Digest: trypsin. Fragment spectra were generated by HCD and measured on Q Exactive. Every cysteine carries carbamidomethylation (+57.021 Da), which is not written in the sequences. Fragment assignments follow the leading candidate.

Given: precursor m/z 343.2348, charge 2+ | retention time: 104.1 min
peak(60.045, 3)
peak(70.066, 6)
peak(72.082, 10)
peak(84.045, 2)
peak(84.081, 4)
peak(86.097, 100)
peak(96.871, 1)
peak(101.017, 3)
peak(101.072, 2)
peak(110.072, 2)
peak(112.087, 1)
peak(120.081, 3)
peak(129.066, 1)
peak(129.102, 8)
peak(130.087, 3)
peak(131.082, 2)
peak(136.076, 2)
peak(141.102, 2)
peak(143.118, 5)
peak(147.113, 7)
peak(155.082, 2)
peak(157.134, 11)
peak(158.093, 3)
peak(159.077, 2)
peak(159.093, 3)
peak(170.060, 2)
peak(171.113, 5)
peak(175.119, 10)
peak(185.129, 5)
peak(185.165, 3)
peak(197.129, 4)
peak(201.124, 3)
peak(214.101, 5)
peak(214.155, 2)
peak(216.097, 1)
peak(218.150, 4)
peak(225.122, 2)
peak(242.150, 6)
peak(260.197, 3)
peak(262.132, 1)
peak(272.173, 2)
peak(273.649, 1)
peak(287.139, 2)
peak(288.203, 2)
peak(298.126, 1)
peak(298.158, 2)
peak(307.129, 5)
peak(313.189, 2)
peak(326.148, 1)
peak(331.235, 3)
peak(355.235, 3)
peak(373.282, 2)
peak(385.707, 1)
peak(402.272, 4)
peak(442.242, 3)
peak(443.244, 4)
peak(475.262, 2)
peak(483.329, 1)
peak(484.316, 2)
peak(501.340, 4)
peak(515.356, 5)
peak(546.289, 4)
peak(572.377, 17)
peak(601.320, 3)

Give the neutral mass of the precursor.
That works out to 684.455 Da: (m/z − 1.00728) × 2.

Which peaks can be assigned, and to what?
m/z 84.081: K-NH3 immonium
m/z 86.097: L/I immonium
m/z 129.102: y1-H2O
m/z 130.087: y1-NH3
m/z 143.118: a2
m/z 147.113: y1
m/z 157.134: int. LA-CO
m/z 171.113: b2
m/z 185.129: int. LA
m/z 201.124: y2-NH3
m/z 218.150: y2
m/z 242.150: int. GLA
m/z 331.235: y3
m/z 355.235: b4
m/z 402.272: y4
m/z 515.356: y5
m/z 572.377: y6

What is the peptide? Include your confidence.
LGLALAK [probable]

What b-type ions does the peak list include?
b2 and b4.